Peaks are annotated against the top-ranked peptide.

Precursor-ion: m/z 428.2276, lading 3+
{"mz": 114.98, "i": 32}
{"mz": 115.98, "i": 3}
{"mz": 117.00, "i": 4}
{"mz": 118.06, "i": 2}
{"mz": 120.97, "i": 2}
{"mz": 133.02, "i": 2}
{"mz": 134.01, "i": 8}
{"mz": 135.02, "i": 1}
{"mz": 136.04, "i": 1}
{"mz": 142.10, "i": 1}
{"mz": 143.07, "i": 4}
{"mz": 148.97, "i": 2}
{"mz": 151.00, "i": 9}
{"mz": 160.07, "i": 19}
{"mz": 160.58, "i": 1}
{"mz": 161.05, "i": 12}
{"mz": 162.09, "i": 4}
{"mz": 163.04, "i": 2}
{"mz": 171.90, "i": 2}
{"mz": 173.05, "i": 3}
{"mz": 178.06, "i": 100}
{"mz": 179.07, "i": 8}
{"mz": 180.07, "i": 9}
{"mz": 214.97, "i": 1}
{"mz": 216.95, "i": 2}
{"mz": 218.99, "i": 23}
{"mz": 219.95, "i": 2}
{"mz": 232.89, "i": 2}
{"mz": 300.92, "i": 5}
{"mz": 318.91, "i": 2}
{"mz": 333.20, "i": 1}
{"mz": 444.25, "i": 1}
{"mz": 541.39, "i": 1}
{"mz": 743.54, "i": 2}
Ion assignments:
114.98,b2^2+
180.07,b3^2+
Best hit: LNMHVNIQTGR
How sure: 60%
Not ruled out: another sequence or form, 40%

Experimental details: The digest was prepared with trypsin. The method of fragmentation was HCD. Low-resolution MS/MS; allow 0.5 m/z on fragment masses.